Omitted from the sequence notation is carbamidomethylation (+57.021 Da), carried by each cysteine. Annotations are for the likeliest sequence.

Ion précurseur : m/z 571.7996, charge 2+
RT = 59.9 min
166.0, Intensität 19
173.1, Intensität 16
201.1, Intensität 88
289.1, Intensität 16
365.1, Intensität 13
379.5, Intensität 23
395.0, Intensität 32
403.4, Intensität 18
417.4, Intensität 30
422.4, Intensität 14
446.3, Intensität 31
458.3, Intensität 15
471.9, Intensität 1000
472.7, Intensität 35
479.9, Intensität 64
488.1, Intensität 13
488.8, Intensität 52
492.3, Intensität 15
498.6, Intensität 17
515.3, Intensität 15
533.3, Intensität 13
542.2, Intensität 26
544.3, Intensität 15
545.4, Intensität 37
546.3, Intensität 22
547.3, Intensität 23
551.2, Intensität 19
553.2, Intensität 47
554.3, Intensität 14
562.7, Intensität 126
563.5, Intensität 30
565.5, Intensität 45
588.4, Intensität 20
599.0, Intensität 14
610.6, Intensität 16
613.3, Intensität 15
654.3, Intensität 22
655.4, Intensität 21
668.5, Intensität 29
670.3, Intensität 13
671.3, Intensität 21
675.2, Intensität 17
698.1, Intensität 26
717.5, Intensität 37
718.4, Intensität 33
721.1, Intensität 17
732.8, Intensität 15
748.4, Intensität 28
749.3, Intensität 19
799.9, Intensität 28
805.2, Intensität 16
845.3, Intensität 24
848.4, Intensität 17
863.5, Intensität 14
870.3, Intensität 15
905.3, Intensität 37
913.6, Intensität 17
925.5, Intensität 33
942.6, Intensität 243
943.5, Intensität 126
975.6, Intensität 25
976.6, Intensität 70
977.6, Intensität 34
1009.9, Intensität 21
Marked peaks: 201.1 (b2); 417.4 (a4); 471.9 (y8^2+); 562.7 (p-18^2+); 942.6 (y8); 943.5 (y8 isotope)
Call: LSPFFEGFAK
Confidence: firm
Modified residues: none
Chemical formula: C57H79N11O14
Error: +3.4 ppm
Backbone bonds with an ion: 1 of 9
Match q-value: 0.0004
Species: Cutibacterium granulosum
Residues the ladder does not order: L1-S2, P3-K10

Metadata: Organism(s): Cutibacterium granulosum DSM 20700. Digestion: trypsin. Instrument used: Orbitrap Fusion Lumos. Fragmentation used: CID. Expect fragment mass errors of up to 0.5 m/z.